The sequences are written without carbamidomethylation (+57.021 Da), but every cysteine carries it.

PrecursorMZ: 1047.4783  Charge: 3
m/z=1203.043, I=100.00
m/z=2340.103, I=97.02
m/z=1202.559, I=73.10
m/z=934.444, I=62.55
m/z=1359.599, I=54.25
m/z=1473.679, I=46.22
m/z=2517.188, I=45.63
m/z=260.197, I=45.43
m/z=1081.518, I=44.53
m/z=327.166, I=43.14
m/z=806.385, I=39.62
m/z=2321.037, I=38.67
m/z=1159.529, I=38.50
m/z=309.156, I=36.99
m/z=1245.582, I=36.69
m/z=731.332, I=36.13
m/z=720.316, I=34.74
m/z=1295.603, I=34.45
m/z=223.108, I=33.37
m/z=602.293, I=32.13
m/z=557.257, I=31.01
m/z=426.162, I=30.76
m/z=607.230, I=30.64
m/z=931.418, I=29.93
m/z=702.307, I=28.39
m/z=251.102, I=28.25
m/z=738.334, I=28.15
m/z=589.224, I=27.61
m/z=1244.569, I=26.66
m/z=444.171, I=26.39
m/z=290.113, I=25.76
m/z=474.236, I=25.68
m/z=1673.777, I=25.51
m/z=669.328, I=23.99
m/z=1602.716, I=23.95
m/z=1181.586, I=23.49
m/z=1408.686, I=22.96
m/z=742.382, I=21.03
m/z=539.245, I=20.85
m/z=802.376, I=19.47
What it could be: {"YSGSTELPTQFQEAELDYFGAHM(ox)FDLK": "90%"}
PTMs: oxidation on M23 | Formula: C142H202N32O47S | Error: +0.3 ppm | Backbone bonds with an ion: 9 of 26 | Protein match: 6-phosphogluconate dehydrogenase, decarboxylating (SMACR_01516, A0A8S8ZE71) | Protein's organism: Sordaria macrospora | Residues the ladder does not order: Y1-S2, G3-L7, P8-L16, G20-A21, M23-D25, L26-K27
Identified fragments: 223.11 = a2, 251.10 = b2, 260.20 = y2, 290.11 = b3-H2O, 309.16 = internal-PTQ-H2O, 327.17 = internal-PTQ, 474.24 = internal-PTQF, 602.29 = internal-PTQFQ, 607.23 = b6-H2O, 669.33 = y5, 720.32 = b7-H2O, 731.33 = internal-PTQFQE, 738.33 = b7, 742.38 = y6-CH4SO, 806.39 = y6, 934.44 = y8, 1081.52 = y9, 1244.57 = y10, 1245.58 = y10 M+1, 1295.60 = y11-CH4SO, 1359.60 = y11, 1408.69 = y12-CH4SO

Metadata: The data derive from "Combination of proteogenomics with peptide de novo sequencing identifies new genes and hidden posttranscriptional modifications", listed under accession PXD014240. The sample analysed here came from Sordaria macrospora. Conditions of this sample: strain: R19027 (wild type); genotype: wild type; genome: PRJNA391581; material: mycelium; time: 7 days; medium: BMM liquid medium; method: trypsin digestion, pH 8. Digestion was done with trypsin.